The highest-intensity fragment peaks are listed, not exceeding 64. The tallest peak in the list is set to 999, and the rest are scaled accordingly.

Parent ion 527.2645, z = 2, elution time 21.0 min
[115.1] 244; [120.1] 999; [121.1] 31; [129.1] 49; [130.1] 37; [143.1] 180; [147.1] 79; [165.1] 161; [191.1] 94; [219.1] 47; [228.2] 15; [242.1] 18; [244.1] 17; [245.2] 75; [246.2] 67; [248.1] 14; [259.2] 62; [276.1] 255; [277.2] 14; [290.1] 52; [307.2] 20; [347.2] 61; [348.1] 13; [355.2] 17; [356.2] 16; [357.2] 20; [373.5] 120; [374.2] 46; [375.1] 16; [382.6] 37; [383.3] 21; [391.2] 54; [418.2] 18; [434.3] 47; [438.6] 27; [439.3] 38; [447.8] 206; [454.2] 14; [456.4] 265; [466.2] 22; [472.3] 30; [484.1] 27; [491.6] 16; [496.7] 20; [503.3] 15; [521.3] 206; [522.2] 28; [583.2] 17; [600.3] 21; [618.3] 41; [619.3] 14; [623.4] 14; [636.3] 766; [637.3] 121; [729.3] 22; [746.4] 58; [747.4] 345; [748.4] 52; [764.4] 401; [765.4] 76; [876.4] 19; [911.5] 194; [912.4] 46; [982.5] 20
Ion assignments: 147.1 y1; 246.2 y2; 347.2 y3; 434.3 y4; 521.3 y5; 636.3 y6; 764.4 y7; 382.6 y7 2+; 911.5 y8; 456.4 y8 2+; 143.1 b2; 290.1 b3; 418.2 b4; 129.1 y1-H2O; 618.3 y6-H2O; 746.4 y7-H2O; 747.4 y7-NH3; 115.1 a2; 120.1 imm. F; 522.2 y5 isotope; 637.3 y6 isotope; 748.4 y7-NH3 isotope; 765.4 y7 isotope; 912.4 y8 isotope
Proposed sequence: AAFQDSSTVK
Confidence: almost certain, 99%
Chemical formula: C45H72N12O17; Calculated mass: 1052.5138 Da; Precursor mass error: +0.6 ppm; Intensity explained: 72%; Backbone bonds with an ion: 8 of 9; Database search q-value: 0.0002; Observed mass: 1052.514 Da

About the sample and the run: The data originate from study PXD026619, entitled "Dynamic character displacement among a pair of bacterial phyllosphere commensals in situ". Species in the dataset: Rhizobium sp. Leaf68 and Sphingomonas sp. Leaf257. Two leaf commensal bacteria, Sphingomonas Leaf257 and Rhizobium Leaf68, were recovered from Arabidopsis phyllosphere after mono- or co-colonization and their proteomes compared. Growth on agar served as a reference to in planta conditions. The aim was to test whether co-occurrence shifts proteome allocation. Enzyme used for proteolysis: trypsin. The instrument was Orbitrap Fusion, and the fragmentation method was HCD. Low-resolution MS/MS; allow 0.5 m/z on fragment masses.